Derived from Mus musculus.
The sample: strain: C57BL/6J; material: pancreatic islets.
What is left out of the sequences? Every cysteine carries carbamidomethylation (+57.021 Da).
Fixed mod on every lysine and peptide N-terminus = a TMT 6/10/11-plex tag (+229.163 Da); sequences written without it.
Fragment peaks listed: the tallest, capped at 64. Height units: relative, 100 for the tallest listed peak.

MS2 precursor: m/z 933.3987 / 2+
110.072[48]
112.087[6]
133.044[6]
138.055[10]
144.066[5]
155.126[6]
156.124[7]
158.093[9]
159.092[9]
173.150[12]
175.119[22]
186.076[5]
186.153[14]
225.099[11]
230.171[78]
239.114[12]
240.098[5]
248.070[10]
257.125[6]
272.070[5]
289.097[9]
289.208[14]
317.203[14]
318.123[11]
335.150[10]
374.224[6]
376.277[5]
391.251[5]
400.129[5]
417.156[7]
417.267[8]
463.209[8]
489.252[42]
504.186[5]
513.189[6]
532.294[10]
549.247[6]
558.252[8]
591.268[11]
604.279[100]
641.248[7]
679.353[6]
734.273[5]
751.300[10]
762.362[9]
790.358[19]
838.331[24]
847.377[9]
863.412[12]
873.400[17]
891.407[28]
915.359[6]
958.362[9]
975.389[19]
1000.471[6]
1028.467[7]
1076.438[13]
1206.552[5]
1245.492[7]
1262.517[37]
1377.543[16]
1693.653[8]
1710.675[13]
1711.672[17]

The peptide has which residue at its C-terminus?
Arginine (R)

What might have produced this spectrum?
SGDN[Deamidated]WTHSCQQCR, high

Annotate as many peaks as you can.
b4 604.279, whole tag 230.171, imm H 110.072, b3 489.252, y9 1262.517, b6 891.407, y6 838.331, y1 175.119, b5 790.358, y7 975.389, b6-H2O 873.400, y10 1377.543, a1 289.208, b1 317.203, y8 1076.438, a6 863.412, internal TH 239.114, internal HS 225.099, y2-NH3 318.123, y4 591.268, y5 751.300, y2 335.150, internal SC 248.070, internal CQ 289.097, y7-NH3 958.362, a5 762.362, imm W 159.092, y1-NH3 158.093, y3 463.209, b8^2+ 558.252, internal CQQ 417.156, y9-NH3 1245.492, b7 1028.467, b2 374.224, internal QQ 257.125, b8-H2O^2+ 549.247, a7 1000.471, imm C(cam) 133.044, internal HSCQ 513.189, imm R-NH3 112.087, internal SCQQ 504.186, y5-NH3 734.273

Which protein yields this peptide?
Protein kinase C-binding protein NELL1 (Nell1, Q2VWQ2), residues 705 to 717.